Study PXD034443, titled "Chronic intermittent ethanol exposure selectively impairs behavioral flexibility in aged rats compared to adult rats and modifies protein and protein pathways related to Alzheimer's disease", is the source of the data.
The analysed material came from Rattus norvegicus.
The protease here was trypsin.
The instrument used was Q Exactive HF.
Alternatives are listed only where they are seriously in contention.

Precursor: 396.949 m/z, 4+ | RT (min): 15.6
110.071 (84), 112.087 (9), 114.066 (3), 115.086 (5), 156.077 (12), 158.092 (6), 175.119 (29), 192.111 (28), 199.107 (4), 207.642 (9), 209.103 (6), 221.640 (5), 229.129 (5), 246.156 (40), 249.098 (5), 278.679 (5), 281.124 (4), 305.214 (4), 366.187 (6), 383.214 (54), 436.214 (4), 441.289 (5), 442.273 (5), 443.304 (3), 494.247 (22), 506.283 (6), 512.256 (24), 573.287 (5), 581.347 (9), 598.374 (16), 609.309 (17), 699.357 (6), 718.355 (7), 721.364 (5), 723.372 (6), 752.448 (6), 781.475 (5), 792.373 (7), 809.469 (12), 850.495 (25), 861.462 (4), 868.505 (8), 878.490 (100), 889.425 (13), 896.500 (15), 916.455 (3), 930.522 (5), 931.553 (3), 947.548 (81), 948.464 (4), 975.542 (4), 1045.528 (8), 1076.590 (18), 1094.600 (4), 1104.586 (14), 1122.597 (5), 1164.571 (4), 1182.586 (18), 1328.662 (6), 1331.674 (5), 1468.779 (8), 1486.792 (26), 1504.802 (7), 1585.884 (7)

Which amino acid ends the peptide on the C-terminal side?
R = arginine.

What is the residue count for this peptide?
Its length is 11 residues.

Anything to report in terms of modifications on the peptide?
Yes. Modification list: a TMTpro tag on the N-terminus and phosphorylation on S6.

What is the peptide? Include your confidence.
1. (+304.21)-HRPGGS(+79.97)PEHAR: 0.99

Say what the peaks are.
b6-H3PO4	878.49
imm H	110.07
y3	383.21
y2	246.16
y1	175.12
y3(2+)	192.11
y4	512.26
y4-H2O	494.25
y5	609.31
b2	598.37
b8-H3PO4	1104.59
y9-H3PO4	889.43
b5	809.47
b2-NH3	581.35
imm R-NH3	112.09
y10-H3PO4	1045.53
y8-H3PO4	792.37
b4	752.45
y3-NH3	366.19
int HA	209.10
y1-NH3	158.09
y2-NH3	229.13
b1	442.27
b1(2+)	221.64
a5	781.48
intact tag	305.21
b7-H3PO4	975.54

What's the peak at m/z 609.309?
Ion: y5. m/z: 609.309. Corresponds to the last 5 residues (PEHAR), charge 1+.

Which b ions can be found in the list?
b1, b2, b4 and b5.

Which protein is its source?
Coiled-coil domain containing 85A (Ccdc85a, A0ABK0LS67), residues 315 to 325.

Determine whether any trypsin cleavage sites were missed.
No missed sites.